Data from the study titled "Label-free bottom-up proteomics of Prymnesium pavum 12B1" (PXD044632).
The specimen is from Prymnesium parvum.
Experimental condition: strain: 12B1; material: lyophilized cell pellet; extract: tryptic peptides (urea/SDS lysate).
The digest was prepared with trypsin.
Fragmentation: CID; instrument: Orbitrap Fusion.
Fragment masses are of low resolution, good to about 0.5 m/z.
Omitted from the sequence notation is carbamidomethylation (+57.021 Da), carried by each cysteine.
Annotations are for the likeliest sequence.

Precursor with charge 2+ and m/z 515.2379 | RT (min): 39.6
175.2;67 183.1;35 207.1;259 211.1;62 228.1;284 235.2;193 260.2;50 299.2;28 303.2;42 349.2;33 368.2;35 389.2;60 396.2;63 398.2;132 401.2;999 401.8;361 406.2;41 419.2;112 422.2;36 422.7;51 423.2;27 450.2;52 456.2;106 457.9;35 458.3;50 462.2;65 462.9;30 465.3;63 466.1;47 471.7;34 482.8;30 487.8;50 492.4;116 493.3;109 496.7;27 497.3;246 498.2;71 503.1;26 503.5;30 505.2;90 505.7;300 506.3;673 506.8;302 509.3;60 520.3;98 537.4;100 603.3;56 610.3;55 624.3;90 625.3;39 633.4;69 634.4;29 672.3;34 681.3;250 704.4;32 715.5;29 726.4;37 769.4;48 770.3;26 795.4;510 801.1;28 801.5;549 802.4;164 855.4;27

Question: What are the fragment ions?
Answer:
  175.2 y1 +R
  303.2 y2 +Q
  450.2 y3 +F
  537.4 y4 +S
  624.3 y5 +S
  681.3 y6 +G
  795.4 y7 +N
  398.2 y7(2+)
  235.2 b2 +SF
  349.2 b3 +N
  406.2 b4 +G
  493.3 b5 +S
  855.4 b8 +SFQ
  520.3 y4-NH3
  207.1 a2
  465.3 a5
  506.3 prec-H2O(2+)
  625.3 y5 isotope

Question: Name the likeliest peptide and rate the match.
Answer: SFNGSSFQR, 99%

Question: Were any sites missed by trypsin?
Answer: None.

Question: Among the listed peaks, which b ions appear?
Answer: b2, b3, b4, b5 and b8.

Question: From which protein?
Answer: Uncharacterized protein (AB1Y20_019340, A0AB34JRH1), residues 92 to 100.

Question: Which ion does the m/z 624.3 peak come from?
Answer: That's y5 at m/z 624.3, in other words the last 5 residues (SSFQR), charge 1+.